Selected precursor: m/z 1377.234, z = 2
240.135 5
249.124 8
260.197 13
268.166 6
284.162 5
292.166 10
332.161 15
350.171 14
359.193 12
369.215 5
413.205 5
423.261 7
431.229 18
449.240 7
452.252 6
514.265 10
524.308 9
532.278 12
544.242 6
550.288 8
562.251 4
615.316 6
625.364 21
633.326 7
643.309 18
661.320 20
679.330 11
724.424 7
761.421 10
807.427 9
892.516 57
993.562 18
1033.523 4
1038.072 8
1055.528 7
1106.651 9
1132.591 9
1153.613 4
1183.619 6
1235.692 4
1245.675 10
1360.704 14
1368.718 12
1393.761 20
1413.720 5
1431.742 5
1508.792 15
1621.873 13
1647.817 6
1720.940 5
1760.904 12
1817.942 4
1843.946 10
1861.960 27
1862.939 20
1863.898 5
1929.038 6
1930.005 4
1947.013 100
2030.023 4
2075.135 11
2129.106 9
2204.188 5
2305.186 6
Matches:
#1 TFTVTEKPEVIDASELTPAVTTYKL (high)
Modified residues: none
Elemental formula: C125H201N27O42
Theoretical neutral mass: 2752.4422 Da
Share of listed intensity explained: 67%
Cleavages seen: 20 of 24
Precursor neutral mass: 2752.453 Da
Specificity: one end was not made by the enzyme
Residues the ladder does not order: T1-F2, P8-E9, P18-A19, K24-L25
Peaks accounted for: {"249.12": "b2", "260.20": "y2", "268.17": "int PAV", "292.17": "int YK", "332.16": "b3-H2O", "350.17": "b3", "359.19": "int TEK", "369.22": "int TPAV", "423.26": "y3", "431.23": "b4-H2O", "449.24": "b4", "524.31": "y4", "532.28": "b5-H2O", "550.29": "b5", "633.33": "int PAVTTY", "661.32": "b6-H2O", "679.33": "b6", "724.42": "y6", "807.43": "b7", "892.52": "y8", "993.56": "y9", "1033.52": "b9", "1038.07": "y19++", "1106.65": "y10", "1132.59": "b10", "1235.69": "y11", "1245.68": "b11", "1360.70": "b12", "1368.72": "precursor-NH3++", "1393.76": "y13", "1413.72": "b13-H2O", "1431.74": "b13", "1508.79": "y14", "1621.87": "y15", "1647.82": "b15", "1720.94": "y16", "1760.90": "b16", "1843.95": "b17-H2O", "1861.96": "b17", "1929.04": "y18-H2O", "1930.01": "y18-NH3", "2030.02": "b19", "2075.14": "y19", "2129.11": "b20", "2204.19": "y20"}

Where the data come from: Organism: Plasmodium falciparum 3D7. The study identifies proteins associated with var virulence gene regulatory elements in Plasmodium falciparum by targeting a tagged, catalytically inactive Cas9 to var promoters or introns, cross-linking, and immunoprecipitating chromatin for label-free proteomics. A non-targeted dCas9 strain served as background control, with replicate immunoprecipitations per strain. Formaldehyde cross-linked ring-stage parasites, nuclear chromatin sonicated, anti-HA immunoprecipitation of dCas9-3HA, on-bead trypsin/LysC digestion, C18 StageTip desalting; nanoLC-MS/MS data-dependent label-free on Q Exactive HF-X. Sample details: strain: 3D7. Digestion was done with trypsin. Fragmentation: HCD; instrument: Q Exactive HF-X.